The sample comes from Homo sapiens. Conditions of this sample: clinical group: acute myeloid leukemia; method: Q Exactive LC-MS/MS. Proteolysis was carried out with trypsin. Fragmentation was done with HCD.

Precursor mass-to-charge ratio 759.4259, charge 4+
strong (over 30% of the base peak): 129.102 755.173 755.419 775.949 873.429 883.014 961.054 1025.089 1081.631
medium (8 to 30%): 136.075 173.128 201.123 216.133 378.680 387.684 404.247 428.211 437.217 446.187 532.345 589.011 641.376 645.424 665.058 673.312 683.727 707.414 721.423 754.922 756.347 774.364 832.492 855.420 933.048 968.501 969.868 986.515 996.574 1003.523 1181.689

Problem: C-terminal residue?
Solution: Lysine, symbol K.

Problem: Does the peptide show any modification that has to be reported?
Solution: None.

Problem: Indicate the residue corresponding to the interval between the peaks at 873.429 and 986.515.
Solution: The gap equals 113.086 and corresponds to leucine or isoleucine (L/I), which has a residue mass of 113.084.

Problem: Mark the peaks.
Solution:
y3 +KEK: 404.247
y4 +K: 532.345
y5 +L: 645.424
y13²⁺: 707.414
y14²⁺ +H: 775.949
y15²⁺ +L: 832.492
y16²⁺ +T: 883.014
y16³⁺: 589.011
y18²⁺ +GV: 961.054
y19²⁺ +A: 996.574
y20²⁺ +G: 1025.089
y20³⁺: 683.727
y21²⁺ +I: 1081.631
y21³⁺: 721.423
y23²⁺ +TV: 1181.689
b2 +SK: 216.133
b4 +DD: 446.187
b6 +QV: 673.312
b7 +T: 774.364
b7²⁺: 387.684
b8 +V: 873.429
b8²⁺: 437.217
b9 +I: 986.515
b20²⁺: 1003.523
y1-H2O: 129.102
b7-H2O: 756.347
b7-H2O²⁺: 378.680
b8-H2O: 855.420
b8-H2O²⁺: 428.211
b9-H2O: 968.501
precursor-H2O⁴⁺: 754.922
precursor-NH3⁴⁺: 755.173
internal-VT-CO: 173.128
internal-VT: 201.123
precursor-NH3⁴⁺+i: 755.419

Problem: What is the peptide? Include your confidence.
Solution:
1. SKDDQVTVIGAGVTLHEALAAAELLKKEK (0.99)